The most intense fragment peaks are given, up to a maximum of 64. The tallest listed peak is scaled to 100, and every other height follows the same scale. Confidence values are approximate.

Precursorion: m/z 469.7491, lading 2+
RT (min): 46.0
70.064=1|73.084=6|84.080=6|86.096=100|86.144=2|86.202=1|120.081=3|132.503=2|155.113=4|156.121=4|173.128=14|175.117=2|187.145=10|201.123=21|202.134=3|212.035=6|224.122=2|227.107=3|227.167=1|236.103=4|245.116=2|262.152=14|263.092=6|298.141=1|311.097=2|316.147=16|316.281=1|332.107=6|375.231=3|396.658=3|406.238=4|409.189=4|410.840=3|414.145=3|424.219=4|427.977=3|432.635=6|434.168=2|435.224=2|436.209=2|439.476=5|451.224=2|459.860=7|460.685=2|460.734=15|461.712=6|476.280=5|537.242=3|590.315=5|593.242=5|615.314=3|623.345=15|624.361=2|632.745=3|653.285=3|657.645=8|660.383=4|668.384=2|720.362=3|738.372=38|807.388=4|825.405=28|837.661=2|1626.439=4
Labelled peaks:
y1 175.12
y2 262.15
y3 375.23
y4 476.28
y5 623.35
y6 738.37
y7 825.41
b2 201.12
b3 316.15
y6-H2O 720.36
y7-H2O 807.39
b3-H2O 298.14
a2 173.13
Imm-L/I 86.10
Imm-F 120.08
Proposed peptide: LSDFTLSR, 0.99
Modified residues: none
Calculated mass: 937.4869 Da
Precursor mass error: -3.5 ppm
Matched intensity: 58%
Backbone bonds with an ion: 7 of 7
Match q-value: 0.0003
Protein's organism: Haloferax mediterranei
Measured neutral mass: 937.484 Da

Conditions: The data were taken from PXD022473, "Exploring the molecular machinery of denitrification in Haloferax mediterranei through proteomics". The sample was taken from Haloferax mediterranei ATCC 33500. Sample conditions: strain: R-4 (ATCC 33500); material: membrane fraction (detergent micelles); genotype: wild type; treatment: anaerobic with 50 mM nitrate (denitrifying); time: 6 days anaerobic incubation; medium: 20% salt water with 0.5% yeast extract; extract: Triton X-100 solubilised membrane proteins; method: reversed-phase peptide LC, positive ESI QTOF, Auto MS/MS. Digested with trypsin. Tandem mass spectra were obtained by CID.